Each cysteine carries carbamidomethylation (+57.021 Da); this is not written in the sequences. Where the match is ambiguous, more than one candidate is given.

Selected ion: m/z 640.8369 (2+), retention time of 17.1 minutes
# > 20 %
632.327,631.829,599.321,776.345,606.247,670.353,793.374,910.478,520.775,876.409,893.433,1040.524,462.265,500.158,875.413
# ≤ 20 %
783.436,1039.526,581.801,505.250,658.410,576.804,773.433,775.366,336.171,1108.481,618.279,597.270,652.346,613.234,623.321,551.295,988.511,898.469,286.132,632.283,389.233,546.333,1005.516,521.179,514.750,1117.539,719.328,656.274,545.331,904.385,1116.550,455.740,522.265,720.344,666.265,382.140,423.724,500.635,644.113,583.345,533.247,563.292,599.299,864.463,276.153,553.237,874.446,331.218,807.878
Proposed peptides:
  QLEHDIGVLEK	0.50
  QLEHDIGVIEK	0.50
The I/L forms fit the peaks equally well.
Observed mass: 1279.659 Da
Fragment matches for the leading candidate: 276.153 y2; 389.233 y3; 455.740 y8++; 545.331 y5; 576.804 y10++; 606.247 b5-NH3; 631.829 precursor-H2O++; 632.327 precursor-NH3++; 658.410 y6; 719.328 b6-NH3; 773.433 y7; 775.366 b7-H2O; 776.345 b7-NH3; 793.374 b7; 874.446 b8-H2O; 875.413 b8-NH3; 910.478 y8; 988.511 b9-NH3; 1005.516 b9; 1039.526 y9; 1116.550 b10-H2O; 1117.539 b10-NH3

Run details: Washed sperm were sonicated in lysis buffer, and protein was quantified by BCA and digested with trypsin. Peptides were separated on a 25 cm C18 column with a nanoElute UHPLC and analysed label-free on a timsTOF Pro in PASEF mode. Sample details: organism: Macaca fascicularis; material: sperm. Proteins were proteolysed with trypsin. The experiment used timsTOF Pro as its mass spectrometer.